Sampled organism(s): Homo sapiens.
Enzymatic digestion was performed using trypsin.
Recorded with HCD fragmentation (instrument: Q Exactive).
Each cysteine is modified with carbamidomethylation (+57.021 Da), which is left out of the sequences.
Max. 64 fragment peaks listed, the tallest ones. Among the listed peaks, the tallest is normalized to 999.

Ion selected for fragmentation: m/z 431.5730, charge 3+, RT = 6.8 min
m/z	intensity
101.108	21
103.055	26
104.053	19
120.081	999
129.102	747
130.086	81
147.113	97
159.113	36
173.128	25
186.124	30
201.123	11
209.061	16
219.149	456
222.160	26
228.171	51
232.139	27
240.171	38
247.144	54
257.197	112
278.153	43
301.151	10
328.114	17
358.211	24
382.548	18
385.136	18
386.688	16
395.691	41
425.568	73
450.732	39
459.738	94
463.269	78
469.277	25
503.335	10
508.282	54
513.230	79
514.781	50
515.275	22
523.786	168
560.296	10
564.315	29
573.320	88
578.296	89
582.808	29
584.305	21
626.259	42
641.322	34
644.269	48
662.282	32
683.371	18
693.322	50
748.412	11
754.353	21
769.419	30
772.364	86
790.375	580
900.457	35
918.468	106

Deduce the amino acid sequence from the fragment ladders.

Converting the precursor at m/z 431.5730 (3+) to neutral mass gives 1291.697 Da.

From the C-terminus, the y series, with water plus one proton (19.018) as its origin:
y1 147.113: +128.095 = K
y2 278.153: +131.040 = M
y4 463.269: +185.116 = possibly G + K
y5 578.296: +115.027 = D
y6 693.322: +115.026 = D
y7 790.375: +97.053 = P
y8 918.468: +128.093 = K
Remainder from the last y ion to MH+: 374.24 = unidentified residues

Here is the b series, read from the N-terminus and starting from a proton (1.007):
b2 247.144: +246.137 = possibly F + V
b4 503.335: +256.191 = possibly K + K

Joining the ladders at b 247.144 and y 918.468: 128.10 = K

These singly charged ions give only part of the sequence: [gap 246.137]KKPDD[gap 185.116]MK.

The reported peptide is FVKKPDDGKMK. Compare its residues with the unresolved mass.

Gap 246.137 -> FV (246.137)
Gap 185.116 -> GK (185.116)
Total: 1291.696 Da calculated, 1291.697 Da from the precursor.

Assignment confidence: almost certain
Annotation:
120.081  immonium F
129.102  y1-H2O
790.375  y7
219.149  a2
523.786  y9 2+
257.197  internal KK
918.468  y8
147.113  y1
459.738  y8 2+
578.296  y5
573.320  y10 2+
772.364  y7-H2O
130.086  y1-NH3
513.230  internal PDDGK
463.269  y4
425.568  precursor-H2O 3+
247.144  b2
508.282  b9 2+
228.171  internal VK
693.322  y6
514.781  y9-H2O 2+
644.269  internal PDDGKM
278.153  y2
395.691  y7 2+
450.732  y8-H2O 2+
900.457  y8-H2O
186.124  internal GK
564.315  y10-H2O 2+
232.139  y4 2+
469.277  internal KKPD
358.211  b6 2+
515.275  y9-NH3 2+
101.108  immonium K
104.053  immonium M
385.136  internal PDDG
382.548  y10 3+
328.114  internal PDD
386.688  y7-H2O 2+
301.151  internal DGK
503.335  b4